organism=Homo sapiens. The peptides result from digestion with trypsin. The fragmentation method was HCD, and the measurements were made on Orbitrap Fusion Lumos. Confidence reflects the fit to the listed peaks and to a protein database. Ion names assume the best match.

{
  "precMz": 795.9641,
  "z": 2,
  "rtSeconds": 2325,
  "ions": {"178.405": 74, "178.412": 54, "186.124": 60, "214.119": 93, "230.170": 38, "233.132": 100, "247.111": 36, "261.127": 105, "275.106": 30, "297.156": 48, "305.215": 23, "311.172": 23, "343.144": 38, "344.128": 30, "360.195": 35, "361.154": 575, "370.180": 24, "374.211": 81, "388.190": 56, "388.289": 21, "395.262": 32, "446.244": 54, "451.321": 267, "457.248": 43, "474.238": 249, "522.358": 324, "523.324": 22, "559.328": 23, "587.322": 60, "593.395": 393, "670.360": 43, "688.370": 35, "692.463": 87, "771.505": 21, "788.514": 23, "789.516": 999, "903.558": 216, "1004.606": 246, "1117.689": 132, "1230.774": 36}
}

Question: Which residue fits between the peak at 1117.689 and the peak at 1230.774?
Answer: Gap 113.085: leucine or isoleucine (L/I), residue mass 113.084.

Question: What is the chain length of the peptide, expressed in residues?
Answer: Peptide length = 12 residues.

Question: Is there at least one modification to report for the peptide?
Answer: Yes, the peptide is modified: oxidation on M3 and a TMTpro tag on K12.

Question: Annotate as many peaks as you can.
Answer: a2 186.124, b2 214.119, internal M[+15.9949]I-CO 233.132, internal VM[+15.9949] 247.111, internal M[+15.9949]I 261.127, b3-CH4SO 297.156, cleaved tag 305.215, internal NPV 311.172, b3-H2O 343.144, b3-NH3 344.128, internal VM[+15.9949]I 360.195, b3 361.154, internal M[+15.9949]IL 374.211, a4 446.244, y1 451.321, b4 474.238, y2 522.358, b5-CH4SO 523.324, a5 559.328, b5 587.322, y3 593.395, b6-H2O 670.360, b6 688.370, y4 692.463, y5 789.516, y6 903.558, y7 1004.606, y8 1117.689, y9 1230.774

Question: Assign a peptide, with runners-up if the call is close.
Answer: NVM[+15.9949]ILTNPVAAK[+304.2071], almost certain